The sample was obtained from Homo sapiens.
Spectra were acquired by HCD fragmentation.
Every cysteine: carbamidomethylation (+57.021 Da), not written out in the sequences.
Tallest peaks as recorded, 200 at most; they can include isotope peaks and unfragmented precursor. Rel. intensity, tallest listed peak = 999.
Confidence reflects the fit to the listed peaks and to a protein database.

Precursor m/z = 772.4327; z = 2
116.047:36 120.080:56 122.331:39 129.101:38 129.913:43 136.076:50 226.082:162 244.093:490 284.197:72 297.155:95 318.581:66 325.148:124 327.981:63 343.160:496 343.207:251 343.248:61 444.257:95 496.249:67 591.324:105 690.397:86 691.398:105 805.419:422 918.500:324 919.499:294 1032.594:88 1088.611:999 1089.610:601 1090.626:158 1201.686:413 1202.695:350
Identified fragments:
120.08  imm F
226.08  b2-18
244.09  b2
284.20  internal-IGL
325.15  b3-18
343.16  b3
343.21  y3
444.26  y4
496.25  b5-17
591.32  y5
690.40  y6
805.42  y7
918.50  y8
919.50  y8 isotope
1088.61  y10
1089.61  y10 isotope
1201.69  y11
1202.70  y11 isotope
First choice: ENVIGLLDVFTPAR (0.90)
PTMs: none
Monoisotopic mass: 1542.8406 Da
Precursor error: +6.6 ppm
Explained intensity: 87%
Precursor neutral mass: 1542.851 Da
Order taken from the database: E1-N2, G5-L6, P12-R14